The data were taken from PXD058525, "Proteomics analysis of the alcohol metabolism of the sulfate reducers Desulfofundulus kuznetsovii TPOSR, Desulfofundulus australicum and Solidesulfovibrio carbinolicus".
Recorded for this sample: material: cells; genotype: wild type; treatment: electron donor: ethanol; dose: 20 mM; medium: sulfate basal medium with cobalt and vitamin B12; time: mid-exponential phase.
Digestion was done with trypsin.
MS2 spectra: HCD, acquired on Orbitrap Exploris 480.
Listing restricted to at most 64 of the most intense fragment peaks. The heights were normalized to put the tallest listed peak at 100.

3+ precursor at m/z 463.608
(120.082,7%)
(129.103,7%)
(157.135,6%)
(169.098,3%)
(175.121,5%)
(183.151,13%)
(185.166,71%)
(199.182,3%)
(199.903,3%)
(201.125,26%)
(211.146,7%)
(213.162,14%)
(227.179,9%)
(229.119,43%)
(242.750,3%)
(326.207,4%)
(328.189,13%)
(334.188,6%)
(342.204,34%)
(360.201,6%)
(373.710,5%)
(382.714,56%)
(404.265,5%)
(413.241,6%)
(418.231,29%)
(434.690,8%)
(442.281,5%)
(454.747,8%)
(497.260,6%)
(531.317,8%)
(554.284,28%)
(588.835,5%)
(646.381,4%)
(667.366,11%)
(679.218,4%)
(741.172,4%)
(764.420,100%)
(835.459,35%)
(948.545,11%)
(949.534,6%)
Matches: {"VIDLLAPIGHGQR": "99%"}
Elemental formula: C62H105N19O17
Calculated mass: 1387.7936 Da
Explained intensity: 87%
Cleavages seen: 10 of 12
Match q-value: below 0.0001
From protein: Transcription termination factor Rho (rho, A0A4V0YRD9)
Residues: 158-170
Measured neutral mass: 1387.802 Da
Order taken from the database: V1-I2, G11-Q12
Fragment matches: 764.42 is y7 | 185.17 is a2 | 382.71 is y7^2 | 229.12 is int. ID | 835.46 is y8 | 342.20 is int. IDL | 418.23 is y8^2 | 554.28 is y5 | 201.13 is int. ID-CO | 213.16 is b2 | 328.19 is b3 | 183.15 is int. PI-CO | 667.37 is y6 | 948.55 is y9 | 227.18 is int. LL | 531.32 is y10^2 | 211.15 is int. PI | 360.20 is y3 | 497.26 is y4 | 334.19 is y6^2 | 413.24 is int. DLLA | 588.84 is y11^2 | 175.12 is y1 | 199.18 is int. LL-CO | 169.10 is int. AP